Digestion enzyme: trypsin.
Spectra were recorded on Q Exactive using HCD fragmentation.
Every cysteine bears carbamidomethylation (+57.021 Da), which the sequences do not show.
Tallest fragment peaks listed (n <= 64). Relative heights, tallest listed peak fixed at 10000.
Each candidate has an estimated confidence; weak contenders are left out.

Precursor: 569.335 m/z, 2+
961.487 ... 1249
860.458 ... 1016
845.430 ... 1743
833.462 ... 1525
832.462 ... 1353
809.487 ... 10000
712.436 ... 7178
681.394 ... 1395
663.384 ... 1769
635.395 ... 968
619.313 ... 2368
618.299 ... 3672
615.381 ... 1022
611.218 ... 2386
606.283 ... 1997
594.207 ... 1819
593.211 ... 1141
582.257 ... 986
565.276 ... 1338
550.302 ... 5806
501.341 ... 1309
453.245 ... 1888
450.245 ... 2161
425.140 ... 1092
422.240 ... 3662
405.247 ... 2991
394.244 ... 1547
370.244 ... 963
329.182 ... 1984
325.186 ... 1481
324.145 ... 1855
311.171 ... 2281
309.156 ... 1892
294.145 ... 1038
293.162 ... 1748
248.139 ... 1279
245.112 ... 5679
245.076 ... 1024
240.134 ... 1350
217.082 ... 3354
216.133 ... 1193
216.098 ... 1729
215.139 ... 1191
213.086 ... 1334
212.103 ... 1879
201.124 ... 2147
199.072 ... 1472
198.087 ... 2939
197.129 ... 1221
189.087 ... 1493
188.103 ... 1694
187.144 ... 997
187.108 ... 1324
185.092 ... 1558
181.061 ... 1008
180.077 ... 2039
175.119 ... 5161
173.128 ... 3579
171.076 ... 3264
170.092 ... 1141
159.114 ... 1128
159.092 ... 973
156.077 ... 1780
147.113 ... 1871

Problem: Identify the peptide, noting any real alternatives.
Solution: QSLPPNLQIK
Assignment confidence: confident, 99%
Alternative assignments: none close

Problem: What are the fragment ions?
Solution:
809.49,y7+
712.44,y6+
550.30,PPNLQ internal
422.24,LPPN internal
405.25,y7++
198.09,b2-H2O+
619.31,b6-H2O+
311.17,b3-H2O+
329.18,b3+
309.16,PPN internal
453.25,PNLQ internal
147.11,y1+
663.38,PPNLQI internal
216.10,b2+
188.10,a2+
325.19,PNL internal
199.07,b2-NH3+
501.34,y4+
615.38,y5+
860.46,b8-H2O+
370.24,y3-H2O+

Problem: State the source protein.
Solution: 60S ribosomal protein L38 (MMYC01_209762, A0A175VQ56), residues 60 to 69.